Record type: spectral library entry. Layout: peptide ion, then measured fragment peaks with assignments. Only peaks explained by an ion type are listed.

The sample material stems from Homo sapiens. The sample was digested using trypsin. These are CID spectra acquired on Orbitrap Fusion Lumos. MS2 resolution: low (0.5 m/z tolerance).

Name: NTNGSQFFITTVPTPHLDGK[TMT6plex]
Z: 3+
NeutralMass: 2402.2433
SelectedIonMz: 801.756
x: [1310.61,1293.58,1292.61,1094.64,1093.57,1037.63,1009.25,992.46,991.38,965.52,901.61,895.45,879.33,827.98,754.44,749.27,732.34,730.16,697.94,661.37,647.29,596.85,584.18,547.38,448.30,433.27,399.72]
height: [82,96,160,322,315,337,209,110,75,208,489,54,48,391,342,55,88,125,792,100,198,415,46,999,237,87,34]
label: ["b12","b12-18 iso1","b12-18","y18(2+)","y8","y17(2+)","y16(2+)","b9-17","b9-18","y15(2+)","y14(2+)","y6","b8-17","y13(2+)","y12(2+)","b7","b7-17","y18(3+)","y11(2+)","y4","y10(2+)","y9(2+)","b6-18","y8(2+)","y6(2+)","y2","y5(2+)"]
ID confidence: 99%